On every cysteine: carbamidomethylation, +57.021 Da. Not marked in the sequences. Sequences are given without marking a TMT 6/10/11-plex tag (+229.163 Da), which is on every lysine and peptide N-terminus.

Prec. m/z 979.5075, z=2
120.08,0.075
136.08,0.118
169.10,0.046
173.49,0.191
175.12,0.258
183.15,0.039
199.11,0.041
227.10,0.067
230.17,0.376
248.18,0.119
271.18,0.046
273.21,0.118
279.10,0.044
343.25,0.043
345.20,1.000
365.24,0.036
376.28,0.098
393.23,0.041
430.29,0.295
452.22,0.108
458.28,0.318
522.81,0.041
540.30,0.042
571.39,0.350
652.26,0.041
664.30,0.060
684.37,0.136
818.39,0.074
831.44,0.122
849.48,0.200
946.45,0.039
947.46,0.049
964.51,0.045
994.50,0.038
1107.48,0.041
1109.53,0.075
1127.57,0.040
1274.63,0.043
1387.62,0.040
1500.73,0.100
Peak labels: b1 345.20, intact tag 230.17, y5 571.39, b2 458.28, a2 430.29, y1 175.12, y7 849.48, b4 684.37, b5 831.44, imm. Y 136.08, y12 1500.73, b7 1109.53, imm. F 120.08, int(PE) 227.10, y2-NH3 271.18, y8 964.51, int(YD) 279.10, y10 1274.63, int(PEFYD) 652.26, int(PE-CO) 199.11, b9 1387.62, y9 1127.57, b6 994.50
Peptide candidates:
#1 DIPEFYDYDVALIR, 99%
Elemental formula: C89[13C]4H137N18[15N]O27 | Monoisotopic mass: 1957.0036 Da | Mass error: -1.6 ppm | Explained intensity: 77% | Backbone bonds with an ion: 8 of 13 | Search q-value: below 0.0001 | Measured neutral mass: 1957.000 Da | Residues the ladder does not order: P3-E4, Y8-D9, V10-I13

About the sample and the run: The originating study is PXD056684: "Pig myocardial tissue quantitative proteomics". This one is from Sus scrofa domesticus. Experimental condition: strain: Large White; material: myocardial tissue. Proteins were proteolysed with trypsin. Recorded with HCD fragmentation (instrument: Orbitrap Fusion).